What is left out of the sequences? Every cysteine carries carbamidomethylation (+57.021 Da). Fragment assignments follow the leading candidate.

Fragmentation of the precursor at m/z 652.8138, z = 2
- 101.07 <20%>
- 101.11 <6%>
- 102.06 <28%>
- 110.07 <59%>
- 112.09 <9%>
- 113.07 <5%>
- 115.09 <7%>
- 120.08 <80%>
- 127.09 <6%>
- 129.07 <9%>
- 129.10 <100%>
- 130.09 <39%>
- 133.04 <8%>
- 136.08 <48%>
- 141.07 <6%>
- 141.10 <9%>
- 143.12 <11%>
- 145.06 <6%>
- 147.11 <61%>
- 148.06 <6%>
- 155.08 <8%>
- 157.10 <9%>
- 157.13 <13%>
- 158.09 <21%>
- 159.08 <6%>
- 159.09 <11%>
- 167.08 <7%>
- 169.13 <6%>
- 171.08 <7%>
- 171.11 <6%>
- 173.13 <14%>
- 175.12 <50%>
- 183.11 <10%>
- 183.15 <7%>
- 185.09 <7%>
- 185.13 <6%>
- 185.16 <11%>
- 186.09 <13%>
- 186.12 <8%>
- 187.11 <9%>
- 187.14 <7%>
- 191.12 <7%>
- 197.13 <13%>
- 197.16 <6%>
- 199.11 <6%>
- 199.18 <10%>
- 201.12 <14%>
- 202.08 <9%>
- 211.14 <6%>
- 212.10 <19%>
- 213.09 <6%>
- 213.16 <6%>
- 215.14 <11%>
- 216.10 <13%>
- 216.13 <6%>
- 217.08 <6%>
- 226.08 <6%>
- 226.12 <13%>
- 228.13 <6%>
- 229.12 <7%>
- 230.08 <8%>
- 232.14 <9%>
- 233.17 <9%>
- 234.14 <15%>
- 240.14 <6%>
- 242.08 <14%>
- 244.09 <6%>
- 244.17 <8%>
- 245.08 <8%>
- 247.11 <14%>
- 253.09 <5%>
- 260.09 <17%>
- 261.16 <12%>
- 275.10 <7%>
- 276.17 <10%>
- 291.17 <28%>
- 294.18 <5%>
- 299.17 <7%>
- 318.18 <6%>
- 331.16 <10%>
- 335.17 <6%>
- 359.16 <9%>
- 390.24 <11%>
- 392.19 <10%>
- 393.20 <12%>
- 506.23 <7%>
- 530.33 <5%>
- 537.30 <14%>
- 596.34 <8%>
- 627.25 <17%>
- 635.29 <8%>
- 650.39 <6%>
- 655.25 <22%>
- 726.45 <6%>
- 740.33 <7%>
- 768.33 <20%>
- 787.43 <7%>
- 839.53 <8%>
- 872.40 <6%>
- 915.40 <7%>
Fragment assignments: immonium Q (101.07), immonium K (101.11), immonium E (102.06), immonium H (110.07), immonium F (120.08), y1-H2O+ (129.10), y1-NH3+ (130.09), immonium Y (136.08), y1+ (147.11), y2-H2O+ (216.13), y2+ (234.14), a2+ (247.11), b2+ (275.10), y3+ (291.17), y4+ (390.24), y5+ (537.30), a5+ (627.25), y6+ (650.39), b5+ (655.25), b6+ (768.33), b7+ (915.40)
Possible sequences:
- [Gln->pyro-Glu]-QYENHIFVGSK 90%
Modified residues: cyclisation to pyroglutamate on the N-terminus | Formula: C60H85N15O18 | Calculated mass: 1303.6197 Da | Mass error: -5.1 ppm | Share of listed intensity explained: 46% | Bond coverage: 7 of 10 | Protein: Large ribosomal subunit protein mL65 (MRPS30, Q9NP92) | Location: 277-287 | Protein's organism: Homo sapiens | Precursor neutral mass: 1303.613 Da

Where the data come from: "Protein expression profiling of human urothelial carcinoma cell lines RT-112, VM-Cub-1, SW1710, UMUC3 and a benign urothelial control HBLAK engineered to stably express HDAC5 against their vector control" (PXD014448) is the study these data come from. Source organism: Homo sapiens. Recorded for this sample: strain: UM-UC-3; material: cultured cells; genotype: HDAC5 overexpression (lentiviral); health: urothelial carcinoma; medium: DMEM GlutaMAX with 10% fetal calf serum. The digestion used trypsin. Setup: Q Exactive, HCD.